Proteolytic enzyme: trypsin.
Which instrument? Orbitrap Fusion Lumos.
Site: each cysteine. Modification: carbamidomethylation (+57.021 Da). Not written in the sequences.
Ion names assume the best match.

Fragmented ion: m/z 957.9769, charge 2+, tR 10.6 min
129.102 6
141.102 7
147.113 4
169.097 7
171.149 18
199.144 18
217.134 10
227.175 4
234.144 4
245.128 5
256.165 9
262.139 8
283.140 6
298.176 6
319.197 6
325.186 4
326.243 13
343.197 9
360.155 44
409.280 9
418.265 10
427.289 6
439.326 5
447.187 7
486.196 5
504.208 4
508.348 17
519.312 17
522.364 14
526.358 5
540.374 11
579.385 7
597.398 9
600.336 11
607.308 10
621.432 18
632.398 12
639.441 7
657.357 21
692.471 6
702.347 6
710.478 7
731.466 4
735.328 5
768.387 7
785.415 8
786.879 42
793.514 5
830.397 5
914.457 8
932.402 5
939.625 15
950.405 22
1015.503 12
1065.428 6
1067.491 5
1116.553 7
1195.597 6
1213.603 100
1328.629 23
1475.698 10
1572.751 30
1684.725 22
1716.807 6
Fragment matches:
147.113  y1 +K
262.139  y2 +D
600.336  y5 +PQI
657.357  y6 +G
785.415  y7 +Q
914.457  y8 +E
1015.503  y9 +T
1116.553  y10 +T
1213.603  y11 +P
607.308  y11(2+)
1328.629  y12 +D
1475.698  y13 +F
1572.751  y14 +P
786.879  y14(2+)
830.397  y15(2+) +S
1716.807  y16 +G
199.144  b2 +VV
256.165  b3 +G
343.197  b4 +S
702.347  b7 +PFD
129.102  y1-18
768.387  y7-17
1195.597  y11-18
325.186  b4-18
171.149  a2
217.134  internal-PF-28
245.128  internal-PF
283.140  internal-QGP
360.155  internal-PFD
447.187  internal-SPFD
Plausible peptides: {"VVGSPFDPTTEQGPQIDK": 0.99}
PTMs: none | Error: +1.1 ppm | Share of listed intensity explained: 60% | Backbone bonds with an ion: 14 of 17